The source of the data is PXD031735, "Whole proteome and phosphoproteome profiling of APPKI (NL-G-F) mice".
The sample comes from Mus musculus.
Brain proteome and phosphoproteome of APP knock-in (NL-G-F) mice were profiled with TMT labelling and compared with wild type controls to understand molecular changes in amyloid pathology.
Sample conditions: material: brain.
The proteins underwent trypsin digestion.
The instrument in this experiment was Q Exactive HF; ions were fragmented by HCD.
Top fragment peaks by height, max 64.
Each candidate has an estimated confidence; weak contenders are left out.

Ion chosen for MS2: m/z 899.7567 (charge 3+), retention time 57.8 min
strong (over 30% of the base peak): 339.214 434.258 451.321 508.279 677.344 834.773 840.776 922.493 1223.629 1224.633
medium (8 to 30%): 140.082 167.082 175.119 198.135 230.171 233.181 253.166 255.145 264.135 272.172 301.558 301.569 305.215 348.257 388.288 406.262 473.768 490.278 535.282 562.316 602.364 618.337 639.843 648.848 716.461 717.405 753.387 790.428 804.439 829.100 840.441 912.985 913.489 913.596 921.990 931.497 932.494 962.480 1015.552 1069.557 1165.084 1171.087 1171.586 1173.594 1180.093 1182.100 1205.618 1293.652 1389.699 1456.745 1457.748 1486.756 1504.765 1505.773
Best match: (+304.21)-EQDLRS(+79.97)PPS(+79.97)PGHQSVQAFPR [firm]
Modifications: a TMTpro tag on the N-terminus, phosphorylation on S6 and phosphorylation on S9; Elemental formula: C104[13C]7H176N32[15N]2O40P2; Intensity explained: 46%
Identified fragments: 175.119 = y1+; 272.172 = y2+; 490.278 = y4+; 618.337 = y5+; 717.405 = y6+; 804.439 = y7+; 932.494 = y8+; 1069.557 = y9+; 535.282 = y9++; 1223.629 = y11+; 434.258 = b1+; 562.316 = b2+; 677.344 = b3+; 790.428 = b4+; 473.768 = b5++; 255.145 = y2-NH3+; 1205.618 = y11-H2O+; 1389.699 = y13-H3PO4+; 1486.756 = y14-H3PO4+; 1015.552 = b6-H3PO4+; 508.279 = b6-H3PO4++; 406.262 = a1+; 305.215 = tag ion; 1224.633 = y11+ M+1